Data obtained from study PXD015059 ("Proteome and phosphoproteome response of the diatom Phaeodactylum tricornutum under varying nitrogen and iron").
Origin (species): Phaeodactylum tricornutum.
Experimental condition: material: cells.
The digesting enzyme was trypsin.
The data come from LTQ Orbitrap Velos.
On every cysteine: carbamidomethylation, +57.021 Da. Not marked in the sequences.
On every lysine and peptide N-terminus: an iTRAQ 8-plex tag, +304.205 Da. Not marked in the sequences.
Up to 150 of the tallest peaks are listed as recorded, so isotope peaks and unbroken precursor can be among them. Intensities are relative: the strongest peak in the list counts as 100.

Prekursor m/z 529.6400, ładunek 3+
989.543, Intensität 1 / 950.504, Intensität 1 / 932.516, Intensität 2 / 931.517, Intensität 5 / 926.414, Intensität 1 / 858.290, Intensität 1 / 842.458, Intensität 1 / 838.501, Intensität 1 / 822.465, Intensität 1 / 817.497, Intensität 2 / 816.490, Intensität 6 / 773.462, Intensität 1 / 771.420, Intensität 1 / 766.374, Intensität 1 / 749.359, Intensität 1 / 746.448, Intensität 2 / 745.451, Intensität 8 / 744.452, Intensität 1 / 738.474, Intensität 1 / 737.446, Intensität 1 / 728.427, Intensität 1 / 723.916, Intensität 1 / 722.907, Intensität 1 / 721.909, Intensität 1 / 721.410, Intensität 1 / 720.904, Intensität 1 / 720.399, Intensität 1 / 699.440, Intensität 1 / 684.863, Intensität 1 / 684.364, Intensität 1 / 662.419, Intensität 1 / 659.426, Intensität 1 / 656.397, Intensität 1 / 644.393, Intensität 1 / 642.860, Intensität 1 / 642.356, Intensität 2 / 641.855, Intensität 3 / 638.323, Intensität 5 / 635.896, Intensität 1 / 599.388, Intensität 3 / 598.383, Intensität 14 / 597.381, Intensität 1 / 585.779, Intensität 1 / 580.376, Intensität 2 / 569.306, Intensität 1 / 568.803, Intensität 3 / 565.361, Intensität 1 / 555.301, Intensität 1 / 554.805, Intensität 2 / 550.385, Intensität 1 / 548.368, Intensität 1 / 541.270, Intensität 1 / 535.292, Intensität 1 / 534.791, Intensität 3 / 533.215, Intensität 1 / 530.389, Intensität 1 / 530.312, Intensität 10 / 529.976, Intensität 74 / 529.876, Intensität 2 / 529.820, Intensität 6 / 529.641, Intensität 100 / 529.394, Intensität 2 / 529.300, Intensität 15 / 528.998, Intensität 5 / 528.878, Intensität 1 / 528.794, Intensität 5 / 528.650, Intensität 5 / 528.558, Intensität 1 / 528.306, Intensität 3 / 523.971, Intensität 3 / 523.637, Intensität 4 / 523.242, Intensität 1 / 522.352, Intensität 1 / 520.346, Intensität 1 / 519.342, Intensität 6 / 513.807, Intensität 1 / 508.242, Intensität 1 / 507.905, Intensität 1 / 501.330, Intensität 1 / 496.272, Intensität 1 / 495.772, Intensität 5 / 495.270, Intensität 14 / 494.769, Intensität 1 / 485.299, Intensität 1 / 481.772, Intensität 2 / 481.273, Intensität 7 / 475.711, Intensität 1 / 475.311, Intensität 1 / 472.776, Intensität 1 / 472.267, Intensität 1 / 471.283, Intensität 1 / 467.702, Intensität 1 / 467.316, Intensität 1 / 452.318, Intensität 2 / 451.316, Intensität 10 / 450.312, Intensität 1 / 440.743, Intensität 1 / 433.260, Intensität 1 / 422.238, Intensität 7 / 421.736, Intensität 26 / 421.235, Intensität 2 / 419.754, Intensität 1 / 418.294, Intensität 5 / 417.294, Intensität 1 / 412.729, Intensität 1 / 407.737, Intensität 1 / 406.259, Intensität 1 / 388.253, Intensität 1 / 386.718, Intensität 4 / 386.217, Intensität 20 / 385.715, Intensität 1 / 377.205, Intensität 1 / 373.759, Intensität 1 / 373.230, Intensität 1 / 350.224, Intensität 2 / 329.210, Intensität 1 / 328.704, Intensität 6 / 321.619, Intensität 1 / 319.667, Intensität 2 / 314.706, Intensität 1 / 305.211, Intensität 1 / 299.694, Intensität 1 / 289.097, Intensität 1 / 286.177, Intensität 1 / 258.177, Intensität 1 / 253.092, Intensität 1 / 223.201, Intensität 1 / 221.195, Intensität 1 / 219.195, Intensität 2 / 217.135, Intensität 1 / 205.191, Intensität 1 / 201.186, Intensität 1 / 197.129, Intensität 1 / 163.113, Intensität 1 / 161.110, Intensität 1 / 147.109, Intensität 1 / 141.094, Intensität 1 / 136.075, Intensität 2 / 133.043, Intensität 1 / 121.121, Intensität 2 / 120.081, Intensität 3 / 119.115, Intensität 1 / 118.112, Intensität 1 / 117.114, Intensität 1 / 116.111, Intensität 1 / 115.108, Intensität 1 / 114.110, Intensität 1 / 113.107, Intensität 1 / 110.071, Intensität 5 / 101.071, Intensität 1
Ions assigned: y1 +K at 451.316, y2 +F at 598.383, y2^2 at 299.694, y3 +F at 745.451, y3^2 at 373.230, y4 +A at 816.490, y5 +D at 931.517, y6^2 +H at 534.791, b1 +T at 406.259, b2 +L at 519.342, b3 +H at 656.397, b3^2 at 328.704, b4 +D at 771.420, b4^2 at 386.217, b5 +A at 842.458, b5^2 at 421.736, b6^2 +F at 495.270, b7^2 +F at 568.803, y2-18 at 580.376, y3-17 at 728.427, b2-18 at 501.330, b5-18^2 at 412.729, precursor-18^3 at 523.637, precursor^3 at 529.641, int HD at 253.092, imm H at 110.071, whole tag at 305.211, reporter ion at 113.107, reporter ion at 114.110, reporter ion at 115.108, reporter ion at 116.111, reporter ion at 117.114, reporter ion at 118.112, reporter ion at 119.115, reporter ion at 121.121, b4^2 M+1 at 386.718, b5^2 M+1 at 422.238, y1 M+1 at 452.318, b6^2 M+1 at 495.772, b6^2 M+2 at 496.272, b2 M+1 at 520.346, precursor-18^3 M+1 at 523.971, precursor^3 M+1 at 529.976, precursor^3 M+2 at 530.312, y6^2 M+1 at 535.292, b7^2 M+1 at 569.306, y2 M+1 at 599.388, y3 M+1 at 746.448, y4 M+1 at 817.497, y5 M+1 at 932.516
Interpretation: TLHDAFFK
Est. probability: 99%
Precursor mass error: -6.1 ppm
Bond coverage: 7 of 7
Taxon: Phaeodactylum tricornutum
Precursor neutral mass: 1585.898 Da